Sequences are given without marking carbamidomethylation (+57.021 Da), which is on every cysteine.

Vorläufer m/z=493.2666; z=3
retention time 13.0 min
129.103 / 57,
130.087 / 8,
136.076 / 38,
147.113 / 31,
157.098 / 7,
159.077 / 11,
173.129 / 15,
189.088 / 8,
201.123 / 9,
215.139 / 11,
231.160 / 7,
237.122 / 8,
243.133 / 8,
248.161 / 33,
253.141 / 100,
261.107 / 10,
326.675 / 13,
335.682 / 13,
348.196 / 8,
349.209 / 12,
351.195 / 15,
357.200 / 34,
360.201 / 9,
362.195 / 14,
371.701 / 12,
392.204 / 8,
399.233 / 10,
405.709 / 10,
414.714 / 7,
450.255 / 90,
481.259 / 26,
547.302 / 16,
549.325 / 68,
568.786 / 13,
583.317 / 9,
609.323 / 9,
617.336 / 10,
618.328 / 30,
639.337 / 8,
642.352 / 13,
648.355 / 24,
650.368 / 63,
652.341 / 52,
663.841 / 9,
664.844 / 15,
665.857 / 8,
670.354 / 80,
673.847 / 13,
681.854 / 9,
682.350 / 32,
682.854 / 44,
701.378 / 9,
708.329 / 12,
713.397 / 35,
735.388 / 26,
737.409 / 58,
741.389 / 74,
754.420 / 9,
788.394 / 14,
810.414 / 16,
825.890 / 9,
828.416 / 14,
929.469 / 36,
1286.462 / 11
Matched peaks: 147.113: y1 +K | 248.161: y2 +T | 349.209: y3 +T | 450.255: y4 +T | 549.325: y5 +V | 650.368: y6 +T | 737.409: y7 +S | 618.328: y12++ | 682.854: y13++ +E | 243.133: b2 +LE | 399.233: b3 +R | 583.317: b5 +PS | 670.354: b6 +S | 335.682: b6++ | 741.389: b7 +A | 828.416: b8 +S | 414.714: b8++ | 929.469: b9 +T | 129.103: y1-H2O | 130.087: y1-NH3 | 360.201: y7-H2O++ | 609.323: y12-H2O++ | 673.847: y13-H2O++ | 652.341: b6-H2O | 326.675: b6-H2O++ | 362.195: b7-H2O++ | 810.414: b8-H2O | 405.709: b8-H2O++ | 215.139: a2 | 642.352: a6 | 713.397: a7 | 159.077: int. SA | 173.129: int. TV-CO | 189.088: int. ST | 201.123: int. TV
Call: LERPSSASTVTTTK (99%)
Taxon: Homo sapiens; Precursor neutral mass: 1476.778 Da

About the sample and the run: The sample was taken from Homo sapiens. Peptide fragmentation: HCD.